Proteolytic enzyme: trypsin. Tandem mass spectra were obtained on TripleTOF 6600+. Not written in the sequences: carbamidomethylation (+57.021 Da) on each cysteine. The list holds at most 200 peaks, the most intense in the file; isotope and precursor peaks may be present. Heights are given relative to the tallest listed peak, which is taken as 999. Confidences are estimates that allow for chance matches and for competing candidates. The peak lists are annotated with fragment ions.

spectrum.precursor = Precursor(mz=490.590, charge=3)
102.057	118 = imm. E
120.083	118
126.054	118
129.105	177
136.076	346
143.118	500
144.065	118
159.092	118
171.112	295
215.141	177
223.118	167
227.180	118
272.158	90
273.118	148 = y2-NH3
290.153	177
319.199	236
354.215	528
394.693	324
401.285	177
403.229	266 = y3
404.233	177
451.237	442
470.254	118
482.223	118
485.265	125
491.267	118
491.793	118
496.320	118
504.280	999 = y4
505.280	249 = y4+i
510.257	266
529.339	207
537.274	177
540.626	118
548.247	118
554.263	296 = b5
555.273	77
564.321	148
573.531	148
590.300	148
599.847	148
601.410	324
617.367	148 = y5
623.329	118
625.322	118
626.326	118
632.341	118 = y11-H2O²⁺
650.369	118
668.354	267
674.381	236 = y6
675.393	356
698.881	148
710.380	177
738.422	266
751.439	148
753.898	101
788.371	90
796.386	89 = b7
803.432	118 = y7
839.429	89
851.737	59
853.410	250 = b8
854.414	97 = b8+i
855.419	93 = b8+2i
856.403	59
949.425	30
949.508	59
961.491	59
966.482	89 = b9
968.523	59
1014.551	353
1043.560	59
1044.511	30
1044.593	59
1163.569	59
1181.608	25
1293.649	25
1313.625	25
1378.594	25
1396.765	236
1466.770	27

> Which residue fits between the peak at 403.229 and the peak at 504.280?
The gap equals 101.051 and corresponds to threonine (T), which has a residue mass of 101.048.

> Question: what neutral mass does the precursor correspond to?
It comes to 1468.748 Da, via (m/z − 1.00728) × 3.

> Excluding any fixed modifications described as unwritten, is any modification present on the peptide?
None to report.

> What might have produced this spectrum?
STHIDLEGLTLDR (confidence 99%)

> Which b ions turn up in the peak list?
b5, b7, b8 and b9.